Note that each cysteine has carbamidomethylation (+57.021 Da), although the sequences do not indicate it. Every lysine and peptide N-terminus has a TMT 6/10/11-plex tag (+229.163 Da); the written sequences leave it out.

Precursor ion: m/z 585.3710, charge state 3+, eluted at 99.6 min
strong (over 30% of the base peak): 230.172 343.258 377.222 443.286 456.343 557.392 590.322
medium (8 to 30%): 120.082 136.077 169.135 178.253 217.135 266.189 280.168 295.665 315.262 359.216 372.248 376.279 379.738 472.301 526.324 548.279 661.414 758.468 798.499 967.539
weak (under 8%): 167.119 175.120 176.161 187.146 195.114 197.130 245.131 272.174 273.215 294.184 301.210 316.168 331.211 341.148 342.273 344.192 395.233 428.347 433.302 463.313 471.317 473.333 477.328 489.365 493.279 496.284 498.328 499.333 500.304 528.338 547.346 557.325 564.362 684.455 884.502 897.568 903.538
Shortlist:
  LLEVNVVPPSTK: very high
PTMs: only the fixed ones; Theoretical neutral mass: 1753.0755 Da; Precursor error: +8.9 ppm; Protein match: Transcriptional regulator, GntR family (Dhaf_1606, B8FPD0)
Annotated peaks: 230.172: cleaved tag; 294.184: internal VPP; 315.262: a1; 331.211: y4++; 343.258: b1; 376.279: y1; 379.738: y5++; 428.347: a2; 456.343: b2; 477.328: y2; 557.392: a3; 564.362: y3; 661.414: y4; 684.455: b4; 758.468: y5; 798.499: b5; 897.568: b6

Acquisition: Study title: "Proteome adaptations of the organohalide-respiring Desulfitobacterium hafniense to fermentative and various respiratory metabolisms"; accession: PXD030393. Derived from Desulfitobacterium hafniense DCB-2. The proteins had been digested by trypsin. These are HCD spectra acquired on Orbitrap Fusion Lumos.